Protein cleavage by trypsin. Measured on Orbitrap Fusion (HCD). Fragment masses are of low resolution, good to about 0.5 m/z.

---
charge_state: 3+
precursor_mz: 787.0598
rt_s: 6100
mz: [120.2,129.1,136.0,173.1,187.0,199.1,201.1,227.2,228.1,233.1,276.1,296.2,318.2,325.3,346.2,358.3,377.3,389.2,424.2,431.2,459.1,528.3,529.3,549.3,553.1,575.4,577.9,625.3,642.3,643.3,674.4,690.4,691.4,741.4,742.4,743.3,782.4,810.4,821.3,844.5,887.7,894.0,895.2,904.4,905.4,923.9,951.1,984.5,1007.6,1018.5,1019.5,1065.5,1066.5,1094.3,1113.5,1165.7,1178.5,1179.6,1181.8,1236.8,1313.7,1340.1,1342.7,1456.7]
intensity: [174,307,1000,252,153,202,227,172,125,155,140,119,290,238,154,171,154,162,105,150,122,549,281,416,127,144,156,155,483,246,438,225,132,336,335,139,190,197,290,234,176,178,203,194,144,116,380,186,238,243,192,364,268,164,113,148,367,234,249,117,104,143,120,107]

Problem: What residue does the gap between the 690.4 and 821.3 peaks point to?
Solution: Peak-to-peak difference 130.9; matches methionine (M), residue mass 131.0.

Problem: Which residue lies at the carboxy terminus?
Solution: K, lysine.

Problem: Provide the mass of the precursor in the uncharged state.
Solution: 2358.158 Da, found by subtracting 1.00728 from the m/z and multiplying the difference by 3.

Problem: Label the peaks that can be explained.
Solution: 129.1 (y(1)-18), 136.0 (imm(Y)), 187.0 (y(2)-17), 296.2 (b(5)^2), 318.2 (y(3)), 346.2 (b(6)^2), 389.2 (b(3)), 431.2 (y(4)), 528.3 (y(5)), 642.3 (y(6)), 643.3 (y(6) iso1), 690.4 (b(6)), 691.4 (b(6) iso1), 741.4 (y(7)), 821.3 (b(7)), 904.4 (y(8)), 905.4 (y(8) iso1), 1018.5 (y(9)), 1019.5 (y(9) iso1), 1065.5 (b(9)), 1066.5 (b(9) iso1), 1178.5 (b(10)), 1179.6 (b(10) iso1)

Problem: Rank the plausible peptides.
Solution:
1) KIFSDVMEDLYNYVNPLNGK, probability 99%

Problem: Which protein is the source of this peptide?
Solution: Ribonucleoside-diphosphate reductase (rrm1.S, A0A8J1MGU0), residues 92 to 111; it is shared, with other genes numbering 1.

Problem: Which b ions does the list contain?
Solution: b3, b5, b6, b7, b9 and b10.

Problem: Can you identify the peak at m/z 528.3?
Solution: Assignment for m/z 528.3: y(5), i.e. the last 5 residues (PLNGK), charge 1+.